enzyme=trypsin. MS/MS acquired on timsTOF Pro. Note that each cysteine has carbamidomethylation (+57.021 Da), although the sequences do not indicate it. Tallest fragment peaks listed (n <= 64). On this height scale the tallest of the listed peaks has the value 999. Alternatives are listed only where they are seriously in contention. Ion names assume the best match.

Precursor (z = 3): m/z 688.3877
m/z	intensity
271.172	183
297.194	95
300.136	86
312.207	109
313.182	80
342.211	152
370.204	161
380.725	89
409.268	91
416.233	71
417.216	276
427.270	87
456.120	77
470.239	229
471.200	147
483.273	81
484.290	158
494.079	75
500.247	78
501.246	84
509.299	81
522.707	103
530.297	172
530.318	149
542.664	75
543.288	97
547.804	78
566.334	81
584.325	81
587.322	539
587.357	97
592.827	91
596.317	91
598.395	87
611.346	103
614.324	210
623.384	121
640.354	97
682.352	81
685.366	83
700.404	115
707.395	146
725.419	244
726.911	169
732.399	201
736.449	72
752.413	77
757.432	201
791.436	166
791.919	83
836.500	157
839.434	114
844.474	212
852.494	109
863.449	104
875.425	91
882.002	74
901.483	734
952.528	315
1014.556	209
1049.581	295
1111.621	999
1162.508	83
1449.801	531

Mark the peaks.
y3 417.216, y4 530.297, y5 587.322, y6 700.404, y7 757.432, y8 844.474, y9 901.483, y10 1014.556, y11 1111.621, y15 1449.801, y15^2 725.419, b5 370.204, b7 614.324, b11 952.528, b12 1049.581, y11-NH3^2 547.804, y13-H2O^2 611.346, b7-H2O 596.317, a5 342.211

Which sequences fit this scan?
AGAVAIMPLGAPIGSGLGIQNR [0.98]

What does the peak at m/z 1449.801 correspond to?
You are looking at y15 at m/z 1449.801, which corresponds to the last 15 residues (PLGAPIGSGLGIQNR), charge 1+.

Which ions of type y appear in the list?
y3, y4, y5, y6, y7, y8, y9, y10, y11 and y15.

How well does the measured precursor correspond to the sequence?
The calculated value is m/z 688.3859, and the resulting error is +2.7 ppm.

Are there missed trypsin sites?
None present.